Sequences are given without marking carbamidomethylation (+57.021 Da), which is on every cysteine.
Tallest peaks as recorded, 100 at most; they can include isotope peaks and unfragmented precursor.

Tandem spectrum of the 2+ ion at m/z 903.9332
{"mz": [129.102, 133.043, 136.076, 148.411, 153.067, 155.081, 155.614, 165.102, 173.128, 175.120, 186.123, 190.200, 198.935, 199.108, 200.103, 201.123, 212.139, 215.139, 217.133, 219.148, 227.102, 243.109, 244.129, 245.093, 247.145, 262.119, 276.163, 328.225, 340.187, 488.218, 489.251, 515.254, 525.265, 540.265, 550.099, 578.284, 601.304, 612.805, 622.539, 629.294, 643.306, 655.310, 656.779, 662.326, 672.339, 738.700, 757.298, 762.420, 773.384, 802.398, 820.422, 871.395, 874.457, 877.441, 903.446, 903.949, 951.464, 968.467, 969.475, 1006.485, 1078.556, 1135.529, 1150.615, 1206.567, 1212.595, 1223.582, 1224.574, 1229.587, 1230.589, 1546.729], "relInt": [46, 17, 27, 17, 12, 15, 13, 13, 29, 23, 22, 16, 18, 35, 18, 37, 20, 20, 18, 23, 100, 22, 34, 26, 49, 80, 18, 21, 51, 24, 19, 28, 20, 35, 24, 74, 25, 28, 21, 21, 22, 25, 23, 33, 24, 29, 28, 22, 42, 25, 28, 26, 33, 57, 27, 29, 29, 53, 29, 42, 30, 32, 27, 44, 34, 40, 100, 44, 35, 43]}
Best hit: FNPELAEEGKNPFSLD
ID confidence: near certain
Calculated mass: 1805.8472 Da | Precursor error: +2.6 ppm | Matched intensity: 32% | Neutral mass: 1805.852 Da | Peptide ends: one end was not made by the enzyme
Annotation: {"245.093": "b2-NH3", "262.119": "b2", "340.187": "int(PEL)", "488.218": "b4", "540.265": "int(PELAE)", "578.284": "y5", "601.304": "b5", "655.310": "b6-NH3", "672.339": "b6", "773.384": "y14^2", "802.398": "y7-H2O", "820.422": "y7", "877.441": "y8", "1006.485": "y9", "1135.529": "y10", "1206.567": "y11", "1229.587": "b11", "1230.589": "b11 13C"}

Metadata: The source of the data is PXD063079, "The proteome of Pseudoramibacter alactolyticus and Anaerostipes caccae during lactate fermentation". The study's record names Anaerostipes caccae and Pseudoramibacter alactolyticus. The sample: material: cells; time: mid-exponential phase. enzyme=trypsin. Instrument: Q Exactive; fragmentation: HCD.